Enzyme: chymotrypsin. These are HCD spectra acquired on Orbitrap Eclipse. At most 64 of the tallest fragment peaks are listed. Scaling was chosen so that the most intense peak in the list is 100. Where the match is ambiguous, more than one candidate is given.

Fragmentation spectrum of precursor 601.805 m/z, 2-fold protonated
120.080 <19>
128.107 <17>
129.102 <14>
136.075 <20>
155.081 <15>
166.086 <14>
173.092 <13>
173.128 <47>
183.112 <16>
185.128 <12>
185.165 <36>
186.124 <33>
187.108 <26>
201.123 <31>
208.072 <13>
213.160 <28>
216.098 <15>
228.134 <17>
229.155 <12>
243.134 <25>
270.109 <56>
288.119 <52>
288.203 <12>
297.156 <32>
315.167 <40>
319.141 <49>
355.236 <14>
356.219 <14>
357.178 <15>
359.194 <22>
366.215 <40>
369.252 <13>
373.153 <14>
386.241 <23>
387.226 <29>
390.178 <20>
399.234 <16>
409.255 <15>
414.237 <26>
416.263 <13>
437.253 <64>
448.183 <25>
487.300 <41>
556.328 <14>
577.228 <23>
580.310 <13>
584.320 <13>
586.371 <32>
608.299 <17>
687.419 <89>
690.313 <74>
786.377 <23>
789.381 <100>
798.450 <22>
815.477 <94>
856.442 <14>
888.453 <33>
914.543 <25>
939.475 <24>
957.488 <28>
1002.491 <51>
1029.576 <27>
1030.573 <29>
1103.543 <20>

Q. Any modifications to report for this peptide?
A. No, nothing to report.

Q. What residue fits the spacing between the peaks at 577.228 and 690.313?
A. The gap amounts to 113.085; the matching residue is leucine or isoleucine (L/I) at residue mass 113.084.

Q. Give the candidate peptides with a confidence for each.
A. VTNVVLEEHY
Confidence: 99%

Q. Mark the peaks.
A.
136.075	Imm-Y
173.128	a2
183.112	b2-18
201.123	b2
297.156	b3-18
315.167	b3
319.141	y2
386.241	a4
414.237	b4
448.183	y3
577.228	y4
690.313	y5
789.381	y6
888.453	y7
1002.491	y8
1103.543	y9

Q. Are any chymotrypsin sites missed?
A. Missed sites: 1, after L6.

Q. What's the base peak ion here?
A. m/z: 789.381 | Ion: y6 | Description: the last 6 residues (VLEEHY), charge 1+

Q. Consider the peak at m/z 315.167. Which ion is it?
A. That peak, m/z 315.167, is b3: the first 3 residues (VTN), charge 1+.

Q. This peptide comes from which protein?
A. Disco-interacting protein 2 homolog A (DIP2A, Q14689), residues 1517 to 1526; the same sequence is also encoded elsewhere (other genes: 2).